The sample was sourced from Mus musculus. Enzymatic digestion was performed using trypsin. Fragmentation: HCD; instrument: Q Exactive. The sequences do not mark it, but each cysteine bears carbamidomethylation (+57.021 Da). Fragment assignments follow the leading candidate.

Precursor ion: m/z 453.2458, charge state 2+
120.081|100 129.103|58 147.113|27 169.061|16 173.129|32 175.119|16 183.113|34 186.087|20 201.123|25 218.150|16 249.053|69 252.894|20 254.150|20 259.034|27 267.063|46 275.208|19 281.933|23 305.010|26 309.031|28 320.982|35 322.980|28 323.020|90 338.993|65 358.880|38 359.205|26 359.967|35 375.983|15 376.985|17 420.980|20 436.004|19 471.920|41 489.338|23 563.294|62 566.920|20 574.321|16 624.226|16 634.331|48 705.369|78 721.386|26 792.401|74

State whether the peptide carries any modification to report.
No, none to report.

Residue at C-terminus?
Arginine (R)

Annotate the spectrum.
immonium F (120.081), a2 (173.129), y1 (175.119), b2-H2O (183.113), b2 (201.123), b3-H2O (254.150), y3 (359.205), y5 (563.294), y6 (634.331), y7 (705.369), y8 (792.401)

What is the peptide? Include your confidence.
{"ISAAGFPSR": 0.99}

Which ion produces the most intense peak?
The peak at m/z 120.081 is assigned to immonium F, which represents the immonium ion of phenylalanine.

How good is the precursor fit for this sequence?
The m/z should be 453.2456 in theory, so the error is +0.4 ppm.

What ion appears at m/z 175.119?
The ion y1 gives the peak at m/z 175.119; it corresponds to the last residue (R), charge 1+.